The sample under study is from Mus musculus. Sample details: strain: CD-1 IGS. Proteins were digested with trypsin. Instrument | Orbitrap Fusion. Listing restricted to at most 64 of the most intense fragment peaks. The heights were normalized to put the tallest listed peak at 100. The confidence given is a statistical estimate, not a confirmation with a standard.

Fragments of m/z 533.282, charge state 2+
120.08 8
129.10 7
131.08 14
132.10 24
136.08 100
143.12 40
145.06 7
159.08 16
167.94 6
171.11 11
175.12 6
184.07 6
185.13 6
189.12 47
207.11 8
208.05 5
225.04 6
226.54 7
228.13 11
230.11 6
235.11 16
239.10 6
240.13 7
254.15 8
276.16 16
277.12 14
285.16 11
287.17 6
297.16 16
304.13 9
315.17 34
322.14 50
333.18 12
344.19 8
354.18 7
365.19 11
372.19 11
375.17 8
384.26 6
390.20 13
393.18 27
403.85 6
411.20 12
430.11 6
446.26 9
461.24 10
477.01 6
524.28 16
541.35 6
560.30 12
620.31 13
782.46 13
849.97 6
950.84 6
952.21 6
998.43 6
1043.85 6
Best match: SAYALGGLGSGI
Assignment confidence: very high, 99%
Formula: C47H76N12O16
Explained intensity: 61%
Bond coverage: 9 of 11
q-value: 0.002
Protein's organism: Mus musculus
Termini: one end was not made by the enzyme
Fragment assignments:
132.10,y1
189.12,y2
276.16,y3
333.18,y4
446.26,y5
560.30,y7
159.08,b2
322.14,b3
393.18,b4
620.31,b7
171.11,y2-18
315.17,y4-18
304.13,b3-18
375.17,b4-18
131.08,a2
524.28,prec-18^2
145.06,int. GS
185.13,int. AL
207.11,int. AY-28
228.13,int. LGG
235.11,int. AY
285.16,int. GGLG
136.08,Imm-Y